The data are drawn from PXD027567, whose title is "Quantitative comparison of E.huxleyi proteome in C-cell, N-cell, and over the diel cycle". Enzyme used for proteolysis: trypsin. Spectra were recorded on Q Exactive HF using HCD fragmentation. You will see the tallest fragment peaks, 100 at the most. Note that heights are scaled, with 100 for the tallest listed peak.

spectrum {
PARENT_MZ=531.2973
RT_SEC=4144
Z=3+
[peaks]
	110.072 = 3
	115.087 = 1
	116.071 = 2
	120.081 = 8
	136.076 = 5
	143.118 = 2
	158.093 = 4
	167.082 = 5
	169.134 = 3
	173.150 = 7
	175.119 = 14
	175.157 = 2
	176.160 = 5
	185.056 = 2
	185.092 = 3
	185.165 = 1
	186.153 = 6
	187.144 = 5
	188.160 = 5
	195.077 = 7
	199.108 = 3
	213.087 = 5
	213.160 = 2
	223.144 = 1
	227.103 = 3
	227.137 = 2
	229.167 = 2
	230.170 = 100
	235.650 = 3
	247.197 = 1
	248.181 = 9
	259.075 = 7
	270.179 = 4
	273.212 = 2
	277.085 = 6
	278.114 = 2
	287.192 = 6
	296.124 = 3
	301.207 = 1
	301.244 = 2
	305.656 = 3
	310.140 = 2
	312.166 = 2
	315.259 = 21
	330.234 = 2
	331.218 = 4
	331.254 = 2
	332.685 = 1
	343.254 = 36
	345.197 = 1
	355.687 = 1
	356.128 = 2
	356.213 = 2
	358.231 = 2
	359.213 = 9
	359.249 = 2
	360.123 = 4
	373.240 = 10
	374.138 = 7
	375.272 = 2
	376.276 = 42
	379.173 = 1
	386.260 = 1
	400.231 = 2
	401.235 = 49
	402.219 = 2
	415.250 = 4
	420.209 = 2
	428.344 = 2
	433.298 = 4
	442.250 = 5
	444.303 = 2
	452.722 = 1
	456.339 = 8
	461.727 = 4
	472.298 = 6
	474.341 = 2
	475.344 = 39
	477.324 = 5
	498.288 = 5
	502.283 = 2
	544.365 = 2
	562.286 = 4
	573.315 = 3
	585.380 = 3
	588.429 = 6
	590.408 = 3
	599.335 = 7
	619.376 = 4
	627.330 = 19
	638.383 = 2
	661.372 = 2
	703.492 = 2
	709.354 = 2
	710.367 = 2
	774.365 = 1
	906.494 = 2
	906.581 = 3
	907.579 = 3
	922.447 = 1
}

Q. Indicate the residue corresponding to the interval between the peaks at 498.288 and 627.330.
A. The gap comes to 129.042. The residue that fits is glutamate (E), residue mass 129.043.

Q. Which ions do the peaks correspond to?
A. 230.170: cleaved tag, 287.192: b1, 356.128: PEM[Oxidation]-H2O internal, 359.249: y1-NH3, 373.240: a2, 374.138: PEM[Oxidation] internal, 376.276: y1, 401.235: b2, 475.344: y2, 498.288: b3, 588.429: y3, 599.335: a4, 627.330: b4, 710.367: b5-CH4SO, 774.365: b5

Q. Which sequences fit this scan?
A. [TMT6plex]-GNPEM[Oxidation]ETIVK[TMT6plex]
How sure: high, 99%